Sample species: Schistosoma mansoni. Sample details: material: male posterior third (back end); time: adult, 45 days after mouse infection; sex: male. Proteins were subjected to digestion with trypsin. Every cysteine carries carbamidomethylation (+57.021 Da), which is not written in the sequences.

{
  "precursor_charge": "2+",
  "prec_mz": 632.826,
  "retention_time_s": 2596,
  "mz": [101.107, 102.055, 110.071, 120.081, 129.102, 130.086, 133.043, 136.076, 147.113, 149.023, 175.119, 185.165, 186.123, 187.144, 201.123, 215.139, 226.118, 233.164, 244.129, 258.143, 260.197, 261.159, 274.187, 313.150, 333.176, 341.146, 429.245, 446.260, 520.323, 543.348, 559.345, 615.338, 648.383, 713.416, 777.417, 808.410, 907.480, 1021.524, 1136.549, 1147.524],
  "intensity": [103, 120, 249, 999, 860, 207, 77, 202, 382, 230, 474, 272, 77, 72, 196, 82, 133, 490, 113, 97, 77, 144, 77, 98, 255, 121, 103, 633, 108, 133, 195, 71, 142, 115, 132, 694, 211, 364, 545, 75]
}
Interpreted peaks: 175.119 [y1 +R] | 274.187 [y2 +V] | 520.323 [y4 +FV] | 648.383 [y5 +Q] | 808.410 [y6 +C] | 907.480 [y7 +V] | 1021.524 [y8 +N] | 1136.549 [y9 +D] | 244.129 [b2 +KD] | 226.118 [b2-H2O] | 341.146 [b3-NH3] | 101.107 [a1] | 120.081 [Imm-F] | 133.043 [Imm-C(cam)]
Rank 1: KDNVCQFVVR
Match probability: 0.99
Modifications: only the fixed ones | Monoisotopic mass: 1263.6394 Da | Bond coverage: 8 of 9 | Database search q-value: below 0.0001 | Source protein: 40S ribosomal protein S6 (G4LXT2) | Location: 150-159 | Taxon: Schistosoma mansoni